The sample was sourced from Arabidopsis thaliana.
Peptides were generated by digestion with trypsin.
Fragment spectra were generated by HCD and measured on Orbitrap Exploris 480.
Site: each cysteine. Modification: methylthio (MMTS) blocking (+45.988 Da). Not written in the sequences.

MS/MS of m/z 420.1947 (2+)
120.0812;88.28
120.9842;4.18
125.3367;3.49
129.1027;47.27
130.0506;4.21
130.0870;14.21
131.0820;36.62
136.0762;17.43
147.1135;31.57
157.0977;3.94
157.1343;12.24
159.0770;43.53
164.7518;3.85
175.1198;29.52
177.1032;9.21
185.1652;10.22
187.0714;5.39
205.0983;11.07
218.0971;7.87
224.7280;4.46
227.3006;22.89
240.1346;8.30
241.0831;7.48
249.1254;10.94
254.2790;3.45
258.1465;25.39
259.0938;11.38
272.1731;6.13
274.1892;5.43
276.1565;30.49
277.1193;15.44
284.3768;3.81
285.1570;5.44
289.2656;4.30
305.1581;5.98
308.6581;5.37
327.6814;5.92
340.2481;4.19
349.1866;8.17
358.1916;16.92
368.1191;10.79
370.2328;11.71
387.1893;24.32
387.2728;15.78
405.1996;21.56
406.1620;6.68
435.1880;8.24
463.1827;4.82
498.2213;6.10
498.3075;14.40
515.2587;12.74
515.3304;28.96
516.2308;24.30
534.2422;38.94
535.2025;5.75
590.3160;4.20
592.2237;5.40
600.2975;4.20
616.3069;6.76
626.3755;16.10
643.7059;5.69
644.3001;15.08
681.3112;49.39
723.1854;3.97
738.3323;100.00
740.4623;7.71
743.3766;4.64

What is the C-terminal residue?
K (lysine).

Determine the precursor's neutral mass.
(m/z − 1.00728) × 2 = 838.375 Da.

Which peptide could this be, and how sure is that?
TGFEEEK
Assignment confidence: confident

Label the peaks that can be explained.
mz,ion
738.3323,y6
120.0812,immonium F
681.3112,y5
129.1027,y1-H2O
159.0770,b2
534.2422,y4
131.0820,a2
147.1135,y1
276.1565,y2
258.1465,y2-H2O
387.1893,y3-H2O
516.2308,y4-H2O
405.1996,y3
277.1193,int FE
130.0870,y1-NH3
259.0938,int EE
205.0983,int GF
249.1254,int FE-CO
177.1032,int GF-CO
435.1880,b4
241.0831,int EE-H2O
406.1620,int FEE
535.2025,int FEEE
463.1827,int GFEE

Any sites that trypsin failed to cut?
Missed cleavages: none.

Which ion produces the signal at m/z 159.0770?
m/z 159.0770: b2, the first 2 residues (TG), charge 1+.

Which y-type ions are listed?
y1, y2, y3, y4, y5 and y6.